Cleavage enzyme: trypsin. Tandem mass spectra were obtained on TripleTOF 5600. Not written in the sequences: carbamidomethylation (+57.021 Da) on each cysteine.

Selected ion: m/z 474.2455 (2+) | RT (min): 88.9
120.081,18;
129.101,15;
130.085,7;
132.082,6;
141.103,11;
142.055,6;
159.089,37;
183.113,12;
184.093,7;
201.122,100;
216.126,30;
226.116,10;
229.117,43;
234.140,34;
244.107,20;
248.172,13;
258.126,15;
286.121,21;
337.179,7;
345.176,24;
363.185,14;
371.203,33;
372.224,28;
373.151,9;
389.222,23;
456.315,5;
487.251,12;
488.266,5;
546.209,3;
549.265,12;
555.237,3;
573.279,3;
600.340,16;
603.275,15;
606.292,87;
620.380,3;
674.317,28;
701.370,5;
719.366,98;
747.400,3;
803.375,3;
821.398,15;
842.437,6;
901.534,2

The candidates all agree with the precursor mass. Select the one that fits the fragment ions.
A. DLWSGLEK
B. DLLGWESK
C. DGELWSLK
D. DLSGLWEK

B, sequence DLLGWESK.

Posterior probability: 0.99
Fragment matches:
mz,ion
129.101,y1-H2O
130.085,y1-NH3
159.089,imm W
201.122,a2
229.117,b2
234.140,y2
244.107,int(GW)
345.176,y3-H2O
363.185,y3
373.151,int(GWE)
549.265,y4
606.292,y5
719.366,y6